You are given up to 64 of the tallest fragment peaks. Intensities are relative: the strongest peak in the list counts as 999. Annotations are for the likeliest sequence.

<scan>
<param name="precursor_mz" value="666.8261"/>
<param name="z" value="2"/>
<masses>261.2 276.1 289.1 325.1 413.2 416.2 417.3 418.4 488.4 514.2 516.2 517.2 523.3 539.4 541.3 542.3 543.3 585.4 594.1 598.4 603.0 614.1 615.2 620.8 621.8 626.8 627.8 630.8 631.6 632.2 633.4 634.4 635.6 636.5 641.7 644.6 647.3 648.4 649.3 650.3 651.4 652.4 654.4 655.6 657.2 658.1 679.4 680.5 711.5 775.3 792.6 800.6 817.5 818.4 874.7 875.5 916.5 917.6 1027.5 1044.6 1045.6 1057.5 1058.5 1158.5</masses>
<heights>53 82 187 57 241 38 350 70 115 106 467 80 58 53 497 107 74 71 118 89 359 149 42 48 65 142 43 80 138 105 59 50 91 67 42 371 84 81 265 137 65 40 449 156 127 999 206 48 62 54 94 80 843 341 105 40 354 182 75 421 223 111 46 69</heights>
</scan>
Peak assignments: a2 at 261.2; y2 at 276.1; b2 at 289.1; y3 at 413.2; b3 at 417.3; b3 13C at 418.4; b4 at 516.2; b4 13C at 517.2; y4-H2O at 523.3; y4 at 541.3; y4 13C at 542.3; y9++ at 603.0; y5 at 654.4; y5 13C at 655.6; prec-H2O++ at 658.1; b5 at 679.4; b5 13C at 680.5; b6-NH3 at 775.3; y6 at 817.5; y6 13C at 818.4; y7 at 916.5; y7 13C at 917.6; y8-NH3 at 1027.5; y8 at 1044.6; y8 13C at 1045.6; b8 at 1057.5; b8 13C at 1058.5; b9 at 1158.5
Likeliest peptide: [Carbamidomethyl]-AC[Carbamidomethyl]QVYIQHTR
Chance of being right: 85%
Mods: carbamidomethylation on the N-terminus and carbamidomethylation on C2
Precursor error: -2.1 ppm
Protein match: Protein flightless-1 homolog (Flii, Q9JJ28)
Residues: 1225-1234
Precursor neutral mass: 1331.638 Da
Order taken from the database: none

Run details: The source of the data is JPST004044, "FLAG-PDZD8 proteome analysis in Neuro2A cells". The sample under study is from Mus musculus. The sample: strain: Neuro2A; material: cells; extract: FLAG immunoprecipitate. enzyme=trypsin. Instrument: LTQ Orbitrap. Fragments were measured at unit resolution, so match them within 0.5 m/z.